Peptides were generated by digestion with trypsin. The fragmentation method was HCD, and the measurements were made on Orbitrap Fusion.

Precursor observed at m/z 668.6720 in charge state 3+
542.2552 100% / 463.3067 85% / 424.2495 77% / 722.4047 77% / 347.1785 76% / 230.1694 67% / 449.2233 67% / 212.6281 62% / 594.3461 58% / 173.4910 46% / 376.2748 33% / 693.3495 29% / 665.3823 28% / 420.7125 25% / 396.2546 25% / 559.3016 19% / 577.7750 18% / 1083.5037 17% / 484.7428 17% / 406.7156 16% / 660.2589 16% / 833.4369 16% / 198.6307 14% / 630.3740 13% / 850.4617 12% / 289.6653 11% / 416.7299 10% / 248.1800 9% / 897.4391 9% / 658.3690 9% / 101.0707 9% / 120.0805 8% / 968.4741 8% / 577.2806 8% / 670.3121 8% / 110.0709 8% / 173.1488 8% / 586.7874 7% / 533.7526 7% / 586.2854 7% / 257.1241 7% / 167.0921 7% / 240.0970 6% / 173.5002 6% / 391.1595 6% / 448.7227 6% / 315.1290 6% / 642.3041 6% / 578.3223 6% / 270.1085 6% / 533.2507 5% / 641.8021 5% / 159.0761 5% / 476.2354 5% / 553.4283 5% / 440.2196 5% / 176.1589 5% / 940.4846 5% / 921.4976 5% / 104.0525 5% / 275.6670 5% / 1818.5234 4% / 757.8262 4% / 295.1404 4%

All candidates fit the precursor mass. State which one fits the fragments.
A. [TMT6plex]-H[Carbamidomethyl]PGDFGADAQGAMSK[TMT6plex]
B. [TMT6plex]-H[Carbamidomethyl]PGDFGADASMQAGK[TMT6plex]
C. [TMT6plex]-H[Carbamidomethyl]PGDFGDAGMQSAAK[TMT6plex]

The answer is [TMT6plex]-H[Carbamidomethyl]PGDFGADAQGAMSK[TMT6plex], option A. In terms of matched b and y ions, the counts are 23 for A, 17 for B and 13 for C.

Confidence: probable, 90%
Fragment matches:
101.0707: immonium Q
104.0525: immonium M
110.0709: immonium H
120.0805: immonium F
212.6281: b1^2
230.1694: tag ion
257.1241: int. AQG
270.1085: int. PGD
289.6653: b3^2
315.1290: int. DAQ
347.1785: b4^2
376.2748: y1
391.1595: int. DFGA
396.2546: a1
416.7299: y6-H2O^2
420.7125: b5^2
424.2495: b1
440.2196: b6-H2O^2
449.2233: b6^2
463.3067: y2
484.7428: b7^2
533.2507: b8-H2O^2
542.2552: b8^2
577.7750: b9^2
578.3223: b3
594.3461: y3
641.8021: b10^2
642.3041: b10^2 13C
665.3823: y4
670.3121: b11^2
693.3495: b4
722.4047: y5
833.4369: y6-NH3
850.4617: y6
897.4391: b6
921.4976: y7
940.4846: a7
968.4741: b7
1083.5037: b8